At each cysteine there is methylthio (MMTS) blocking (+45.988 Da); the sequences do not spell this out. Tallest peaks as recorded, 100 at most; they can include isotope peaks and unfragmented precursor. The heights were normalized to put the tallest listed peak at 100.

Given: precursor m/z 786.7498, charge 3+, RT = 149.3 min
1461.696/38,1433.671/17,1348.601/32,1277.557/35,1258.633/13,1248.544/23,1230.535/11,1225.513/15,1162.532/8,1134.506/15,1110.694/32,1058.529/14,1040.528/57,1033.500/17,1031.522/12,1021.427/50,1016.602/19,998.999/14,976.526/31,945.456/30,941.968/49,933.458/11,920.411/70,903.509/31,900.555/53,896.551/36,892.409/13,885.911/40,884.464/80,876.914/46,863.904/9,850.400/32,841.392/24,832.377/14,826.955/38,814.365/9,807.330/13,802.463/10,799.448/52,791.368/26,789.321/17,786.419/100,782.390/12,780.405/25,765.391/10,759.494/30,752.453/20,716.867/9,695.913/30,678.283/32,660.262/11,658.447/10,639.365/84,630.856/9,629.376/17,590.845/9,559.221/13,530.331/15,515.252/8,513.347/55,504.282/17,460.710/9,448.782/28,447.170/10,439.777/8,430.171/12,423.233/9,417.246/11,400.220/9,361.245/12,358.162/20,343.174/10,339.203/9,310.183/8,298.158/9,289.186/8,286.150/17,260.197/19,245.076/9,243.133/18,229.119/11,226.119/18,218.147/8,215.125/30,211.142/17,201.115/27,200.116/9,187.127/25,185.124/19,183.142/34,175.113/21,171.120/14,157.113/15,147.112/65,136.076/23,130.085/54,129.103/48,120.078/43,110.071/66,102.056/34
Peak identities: y1 +K 147.112; y2 +A 218.147; y3 +A 289.186; y4 +Q 417.246; y5 +L 530.331; y9 900.555; y11 +PL 1110.694; b3 +EYH 430.171; b4 +E 559.221; b5 +T 660.262; b6 +F 807.330; b8 +VD 1021.427; b9 +I 1134.506; b10 +N 1248.544; y1-H2O 129.103; y1-NH3 130.085; y4-NH3 400.220; b6-H2O 789.321; b10-H2O 1230.535; a1 102.056; H immonium 110.071; F immonium 120.078; Y immonium 136.076
Match: EYHETFVDINPLTGLVLQAAK
Posterior probability: 99%
Molecular formula: C108H168N26O33 | Theoretical neutral mass: 2357.2267 Da | Intensity explained: 25% | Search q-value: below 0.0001 | Protein match: Scavenger receptor class B member 2 (SCARB2, E1BRR6) | Measured neutral mass: 2357.228 Da | Stretches of unproven order: E1-H3, V7-D8, P11-L12, T13-V16

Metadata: Organism: Gallus gallus. Proteins were cut into peptides with trypsin. The peptides were measured on Q Exactive.